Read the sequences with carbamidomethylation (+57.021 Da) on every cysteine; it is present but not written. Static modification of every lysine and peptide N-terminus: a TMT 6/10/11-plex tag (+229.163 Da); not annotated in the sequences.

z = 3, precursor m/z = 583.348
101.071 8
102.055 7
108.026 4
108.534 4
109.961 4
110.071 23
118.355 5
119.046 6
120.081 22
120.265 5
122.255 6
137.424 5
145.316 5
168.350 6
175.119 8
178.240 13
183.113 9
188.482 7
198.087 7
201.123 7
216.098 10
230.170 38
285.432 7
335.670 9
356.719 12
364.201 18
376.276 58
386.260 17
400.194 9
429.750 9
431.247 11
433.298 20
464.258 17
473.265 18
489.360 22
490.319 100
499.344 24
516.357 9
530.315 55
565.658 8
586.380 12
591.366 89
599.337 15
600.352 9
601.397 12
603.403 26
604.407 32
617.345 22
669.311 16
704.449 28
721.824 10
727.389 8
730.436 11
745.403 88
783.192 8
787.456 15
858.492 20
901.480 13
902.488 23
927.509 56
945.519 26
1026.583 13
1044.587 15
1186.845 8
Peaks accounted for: 101.071 [imm. Q] | 183.113 [int(IS-H2O)] | 198.087 [int(SQ-H2O)] | 201.123 [int(IS)] | 216.098 [int(SQ)] | 230.170 [intact tag] | 376.276 [y1] | 431.247 [b2] | 433.298 [y2] | 490.319 [y3] | 530.315 [b3] | 591.366 [y4] | 599.337 [b4-H2O] | 617.345 [b4] | 704.449 [y5] | 727.389 [b5-H2O] | 745.403 [b5] | 858.492 [b6] | 927.509 [b7-H2O] | 945.519 [b7] | 1026.583 [b8-H2O] | 1044.587 [b8]
Best match: NSVSQISVLTGGK (almost certain)
Modifications: only the fixed ones; Calculated monoisotopic mass: 1747.0245 Da; Share of listed intensity explained: 58%; Bonds covered: 11 of 12; Source protein: Actin-related protein 2/3 complex subunit (ARPC1B, A0ABI7WC40); Residues: 311-323; Measured neutral mass: 1747.022 Da

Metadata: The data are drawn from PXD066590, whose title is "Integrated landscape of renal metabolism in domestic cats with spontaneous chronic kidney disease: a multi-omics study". The biological material was derived from Felis catus. Experimental condition: material: kidney medulla. Protease used: trypsin. The instrument was Orbitrap Fusion Lumos.